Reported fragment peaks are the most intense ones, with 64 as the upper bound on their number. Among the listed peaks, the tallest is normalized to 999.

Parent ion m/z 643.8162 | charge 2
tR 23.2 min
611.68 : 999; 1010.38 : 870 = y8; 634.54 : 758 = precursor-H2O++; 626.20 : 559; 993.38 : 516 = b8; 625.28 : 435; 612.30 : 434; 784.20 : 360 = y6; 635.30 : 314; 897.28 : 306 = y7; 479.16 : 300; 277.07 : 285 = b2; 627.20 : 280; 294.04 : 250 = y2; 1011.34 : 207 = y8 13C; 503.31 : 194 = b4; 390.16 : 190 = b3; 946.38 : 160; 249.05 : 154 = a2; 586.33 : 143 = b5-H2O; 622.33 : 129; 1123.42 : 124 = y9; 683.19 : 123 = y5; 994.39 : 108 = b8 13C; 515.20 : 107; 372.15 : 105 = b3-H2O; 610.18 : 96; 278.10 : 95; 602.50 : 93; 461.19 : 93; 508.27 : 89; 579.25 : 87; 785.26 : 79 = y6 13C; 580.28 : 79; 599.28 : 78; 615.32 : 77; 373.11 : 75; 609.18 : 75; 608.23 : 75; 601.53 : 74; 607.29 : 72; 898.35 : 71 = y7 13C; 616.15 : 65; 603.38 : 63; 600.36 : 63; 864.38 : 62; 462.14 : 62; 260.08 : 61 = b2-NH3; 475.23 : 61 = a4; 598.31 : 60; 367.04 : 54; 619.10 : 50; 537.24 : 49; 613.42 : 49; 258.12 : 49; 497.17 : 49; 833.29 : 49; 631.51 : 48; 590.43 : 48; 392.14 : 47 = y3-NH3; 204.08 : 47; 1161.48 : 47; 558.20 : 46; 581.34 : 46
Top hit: (+26.02)-HIIITC(+57.02)NDM(+15.99)K
Estimated confidence: moderate, 80%
Measured neutral mass: 1285.618 Da

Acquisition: Spectra were acquired by CID fragmentation; the instrument was Orbitrap Fusion ETD. Fragment masses are of low resolution, good to about 0.5 m/z. The sample consists of synthetic peptides.